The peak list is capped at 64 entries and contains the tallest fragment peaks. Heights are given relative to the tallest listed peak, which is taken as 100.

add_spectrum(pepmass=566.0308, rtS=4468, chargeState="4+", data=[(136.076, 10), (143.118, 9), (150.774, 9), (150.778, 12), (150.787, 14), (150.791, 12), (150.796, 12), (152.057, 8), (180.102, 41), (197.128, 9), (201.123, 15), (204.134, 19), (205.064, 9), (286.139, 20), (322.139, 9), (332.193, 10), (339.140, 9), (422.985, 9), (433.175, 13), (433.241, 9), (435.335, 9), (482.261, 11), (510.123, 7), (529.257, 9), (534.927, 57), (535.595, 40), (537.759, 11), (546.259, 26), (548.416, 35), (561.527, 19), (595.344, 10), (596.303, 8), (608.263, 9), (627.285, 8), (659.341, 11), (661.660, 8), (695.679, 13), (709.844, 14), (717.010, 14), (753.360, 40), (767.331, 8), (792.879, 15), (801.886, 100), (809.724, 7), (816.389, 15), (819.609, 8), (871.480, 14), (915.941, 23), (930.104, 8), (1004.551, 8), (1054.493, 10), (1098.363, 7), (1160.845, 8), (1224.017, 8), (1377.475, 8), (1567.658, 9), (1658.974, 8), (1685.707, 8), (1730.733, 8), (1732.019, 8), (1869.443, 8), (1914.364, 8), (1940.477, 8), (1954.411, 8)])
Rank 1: IM(ox)GLDLPSGGHLTHGYYTQGK
Probability correct: 99%
Next best: none
Molecular formula: C100H153N27O31S; Error: -0.2 ppm; Explained intensity: 51%; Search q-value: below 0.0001; Source protein: Serine hydroxymethyltransferase (CHLRE_06g293950v5, A0A2K3DQH9); Measured neutral mass: 2260.094 Da; Order not shown by the fragments: M2-L4, G9-L12, T13-H14, G15-Y16, G20-K21
Assignments:
ion	m/z
immonium Y	136.076
b2-CH4SO	197.128
y2	204.134
int M(ox)G	205.064
int GLD	286.139
y3	332.193
int SGGH	339.140
int M(ox)GLD	433.175
y4	433.241
b5-CH4SO	482.261
y15(3+)	534.927
y20(4+)	537.759
b5	546.259
precursor-H2O(4+)	561.527
b6-CH4SO	595.344
y5	596.303
b6	659.341
y13(2+)	709.844
y14(2+)	753.360
y15-H2O(2+)	792.879
y15(2+)	801.886
y7	816.389
y17(2+)	915.941
y9	1054.493

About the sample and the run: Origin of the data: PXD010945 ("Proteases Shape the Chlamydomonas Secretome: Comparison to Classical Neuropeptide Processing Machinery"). Taxon: Chlamydomonas reinhardtii. Sample conditions: material: soluble secretome of mating gametes; extract: SDS-PAGE gel slice, tryptic digest. The enzyme used for digestion was trypsin. Recorded on Orbitrap Fusion.